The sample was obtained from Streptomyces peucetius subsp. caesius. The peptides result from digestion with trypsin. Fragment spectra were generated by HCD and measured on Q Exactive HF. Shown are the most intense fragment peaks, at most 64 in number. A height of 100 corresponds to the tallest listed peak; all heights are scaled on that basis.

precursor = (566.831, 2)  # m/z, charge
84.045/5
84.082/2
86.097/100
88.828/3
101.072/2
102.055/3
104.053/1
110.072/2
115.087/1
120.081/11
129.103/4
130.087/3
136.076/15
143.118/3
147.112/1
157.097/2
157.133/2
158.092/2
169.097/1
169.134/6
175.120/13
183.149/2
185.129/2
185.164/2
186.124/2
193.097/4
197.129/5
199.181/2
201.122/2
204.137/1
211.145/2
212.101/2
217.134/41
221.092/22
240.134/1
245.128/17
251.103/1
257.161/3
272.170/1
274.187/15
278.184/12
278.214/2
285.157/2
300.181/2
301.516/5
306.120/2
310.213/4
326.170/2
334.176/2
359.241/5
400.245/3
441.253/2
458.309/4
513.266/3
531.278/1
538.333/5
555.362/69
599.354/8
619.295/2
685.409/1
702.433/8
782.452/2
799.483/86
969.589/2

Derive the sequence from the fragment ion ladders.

Precursor m/z = 566.831, charge = 2+, neutral mass = 1131.647 Da.

Reading the y ions from the C-terminus, with water plus a proton (19.018) as the start:
y1 175.120: +156.102 = R
y3 359.241: +184.121 = possibly A + L/I (order not shown)
y4 458.309: +99.068 = V
y5 555.362: +97.053 = P
y6 702.433: +147.071 = F
y7 799.483: +97.050 = P
y9 969.589: +170.106 = possibly A + V, or G + L/I (order not shown)
Whole peptide (MH+) minus the last y ion: 163.07 = Y

b series | from N-terminus | start H+ (1.007):
b2 221.092: +220.085 = possibly G + Y (order not shown)
b3 334.176: +113.084 = L/I

Between the cleavages of b 221.092 and y 969.589, by the precursor mass: 57.02 = G

What the steps support is YGLPFPV{184.121}R; they leave the rest open. L = Leu or Ile.

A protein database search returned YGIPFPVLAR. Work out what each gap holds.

184.121: LA, 184.121 by calculation
Calculated mass 1131.644 Da; observed 1131.647 Da.

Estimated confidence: high
Identified fragments: 86.097: Imm-L/I; 120.081: Imm-F; 136.076: Imm-Y; 157.133: LA-CO internal; 158.092: y1-NH3; 169.134: PV-CO internal; 175.120: y1; 183.149: IP-CO internal; 185.129: LA internal; 193.097: a2; 197.129: PV internal; 211.145: IP internal; 217.134: PF-CO internal; 221.092: b2; 245.128: PF internal; 278.184: y5++; 310.213: PVL internal; 334.176: b3; 359.241: y3; 400.245: y7++; 441.253: PFPV internal; 458.309: y4; 538.333: y5-NH3; 555.362: y5; 685.409: y6-NH3; 702.433: y6; 782.452: y7-NH3; 799.483: y7; 969.589: y9